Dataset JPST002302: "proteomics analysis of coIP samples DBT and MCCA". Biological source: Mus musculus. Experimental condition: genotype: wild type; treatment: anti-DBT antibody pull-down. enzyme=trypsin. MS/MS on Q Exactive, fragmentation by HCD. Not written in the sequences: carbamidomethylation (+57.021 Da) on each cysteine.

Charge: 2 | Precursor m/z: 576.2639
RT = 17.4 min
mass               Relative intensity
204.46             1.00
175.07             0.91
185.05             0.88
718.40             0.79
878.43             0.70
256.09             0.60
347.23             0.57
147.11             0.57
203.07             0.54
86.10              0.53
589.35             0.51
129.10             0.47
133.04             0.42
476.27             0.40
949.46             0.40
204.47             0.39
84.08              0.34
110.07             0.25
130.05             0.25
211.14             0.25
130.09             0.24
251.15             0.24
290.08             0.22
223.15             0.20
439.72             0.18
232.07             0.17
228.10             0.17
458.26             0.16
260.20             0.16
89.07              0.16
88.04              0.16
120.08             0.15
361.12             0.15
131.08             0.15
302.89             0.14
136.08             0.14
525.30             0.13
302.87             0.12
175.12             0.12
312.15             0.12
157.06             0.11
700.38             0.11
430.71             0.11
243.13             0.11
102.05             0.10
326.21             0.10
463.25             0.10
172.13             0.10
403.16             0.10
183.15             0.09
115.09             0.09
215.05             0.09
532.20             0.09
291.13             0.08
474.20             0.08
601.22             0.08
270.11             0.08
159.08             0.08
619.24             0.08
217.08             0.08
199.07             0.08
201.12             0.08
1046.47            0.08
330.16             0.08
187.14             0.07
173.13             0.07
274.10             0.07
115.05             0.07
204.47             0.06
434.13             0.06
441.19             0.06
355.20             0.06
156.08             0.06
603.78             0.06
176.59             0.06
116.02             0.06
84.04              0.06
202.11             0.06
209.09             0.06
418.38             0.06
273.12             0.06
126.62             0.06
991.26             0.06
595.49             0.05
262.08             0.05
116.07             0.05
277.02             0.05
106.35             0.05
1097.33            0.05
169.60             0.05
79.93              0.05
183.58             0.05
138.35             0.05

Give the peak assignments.
- 147.11: y1
- 260.20: y2
- 347.23: y3
- 476.27: y4
- 589.35: y5
- 718.40: y6
- 878.43: y7
- 439.72: y7^2+
- 949.46: y8
- 203.07: b2
- 274.10: b3
- 434.13: b4
- 129.10: y1-H2O
- 130.09: y1-NH3
- 458.26: y4-H2O
- 700.38: y6-H2O
- 430.71: y7-H2O^2+
- 185.05: b2-H2O
- 256.09: b3-H2O
- 88.04: a1
- 175.07: a2
- 131.08: internal SA-CO
- 159.08: internal SA
- 173.13: internal SL-CO
- 199.07: internal ES-H2O
- 201.12: internal SL
- 217.08: internal ES
- 232.07: internal AC
- 243.13: internal Q(deam)L
- 262.08: internal CQ(deam)-CO
- 290.08: internal CQ(deam)
- 312.15: internal LES-H2O
- 330.16: internal LES
- 361.12: internal ACQ(deam)
- 403.16: internal CQ(deam)L
- 474.20: internal ACQ(deam)L
- 532.20: internal CQ(deam)LE
- 84.04: Imm-E-H2O
- 84.08: Imm-K-NH3
- 86.10: Imm-L/I
- 102.05: Imm-E
- 133.04: Imm-C(cam)

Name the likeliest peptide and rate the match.
DSACQ(deam)LESLK
Confidence: 99%
Other contenders: none close

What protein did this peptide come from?
Ribonuclease inhibitor (Rnh1, Q91VI7), residues 191 to 200.

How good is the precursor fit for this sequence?
Computed m/z 576.2661, giving -3.8 ppm error.